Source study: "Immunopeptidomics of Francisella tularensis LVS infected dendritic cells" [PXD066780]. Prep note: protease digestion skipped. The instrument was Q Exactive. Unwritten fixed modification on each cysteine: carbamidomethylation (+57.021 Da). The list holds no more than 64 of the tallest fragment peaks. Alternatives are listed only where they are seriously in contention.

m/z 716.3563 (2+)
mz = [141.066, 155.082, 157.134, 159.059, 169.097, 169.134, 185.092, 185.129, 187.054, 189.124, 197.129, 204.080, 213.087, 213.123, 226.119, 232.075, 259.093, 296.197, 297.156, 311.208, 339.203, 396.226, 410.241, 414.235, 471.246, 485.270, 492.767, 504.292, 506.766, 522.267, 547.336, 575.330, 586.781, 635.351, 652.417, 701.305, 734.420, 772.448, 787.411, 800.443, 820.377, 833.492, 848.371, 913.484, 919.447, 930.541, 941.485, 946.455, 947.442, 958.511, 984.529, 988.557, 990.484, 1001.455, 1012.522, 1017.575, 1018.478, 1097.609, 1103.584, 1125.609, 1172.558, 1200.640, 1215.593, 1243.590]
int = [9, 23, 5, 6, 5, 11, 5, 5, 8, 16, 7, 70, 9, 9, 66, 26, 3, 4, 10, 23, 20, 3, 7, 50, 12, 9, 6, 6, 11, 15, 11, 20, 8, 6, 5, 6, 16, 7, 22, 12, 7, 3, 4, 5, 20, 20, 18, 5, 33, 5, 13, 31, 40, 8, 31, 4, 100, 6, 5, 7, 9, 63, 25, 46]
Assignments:
PG internal: 155.082
AL-CO internal: 157.134
AP internal: 169.097
PD-CO internal: 185.092
AL internal: 185.129
y2: 189.124
a2: 204.080
PD internal: 213.087
APG internal: 226.119
b2: 232.075
APGA internal: 297.156
PGAL internal: 339.203
y5: 414.235
y6: 485.270
TRFV internal: 504.292
b11²⁺: 586.781
b6: 701.305
a7: 820.377
b7: 848.371
a8: 919.447
b8: 947.442
y10: 988.557
a9: 990.484
b9-NH3: 1001.455
b9: 1018.478
y11: 1103.584
b11: 1172.558
y12: 1200.640
a12: 1215.593
b12: 1243.590
Proposed peptide: CAPDTRFVAPGALG (confident, 99%)
Modified residues: only the fixed ones | Formula: C62H98N18O19S | Monoisotopic mass: 1430.6976 Da | Bonds covered: 9 of 13 | Precursor neutral mass: 1430.698 Da | Order not fixed by the main ion series: C1-A2, T5-R6, P10-G11, L13-G14